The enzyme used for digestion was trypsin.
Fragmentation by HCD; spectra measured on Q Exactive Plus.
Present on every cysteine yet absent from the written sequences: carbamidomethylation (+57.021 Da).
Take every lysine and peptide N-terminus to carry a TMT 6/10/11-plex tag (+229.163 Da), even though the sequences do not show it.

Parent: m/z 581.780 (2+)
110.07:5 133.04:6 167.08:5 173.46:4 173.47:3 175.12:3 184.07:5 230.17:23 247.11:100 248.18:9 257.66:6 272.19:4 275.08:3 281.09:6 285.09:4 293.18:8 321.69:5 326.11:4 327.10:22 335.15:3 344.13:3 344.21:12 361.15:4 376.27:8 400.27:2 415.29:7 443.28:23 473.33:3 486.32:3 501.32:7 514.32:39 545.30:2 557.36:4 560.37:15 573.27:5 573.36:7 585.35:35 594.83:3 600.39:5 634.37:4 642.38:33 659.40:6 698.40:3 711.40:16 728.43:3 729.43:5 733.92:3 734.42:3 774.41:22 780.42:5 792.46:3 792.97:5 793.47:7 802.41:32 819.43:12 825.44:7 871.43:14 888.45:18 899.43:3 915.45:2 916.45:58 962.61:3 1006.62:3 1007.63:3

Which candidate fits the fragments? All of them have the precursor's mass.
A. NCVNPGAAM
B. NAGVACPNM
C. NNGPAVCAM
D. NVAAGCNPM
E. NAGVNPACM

Option D.

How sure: 99%
Peak annotations:
133.04 → C(cam) immonium
230.17 → intact tag
247.11 → y2
275.08 → int. CN
344.13 → y3-17
344.21 → b1
361.15 → y3
415.29 → a2
443.28 → b2
486.32 → a3
514.32 → b3
557.36 → a4
573.27 → precursor-17^2
585.35 → b4
642.38 → b5
774.41 → a6
802.41 → b6
888.45 → a7
899.43 → b7-17
916.45 → b7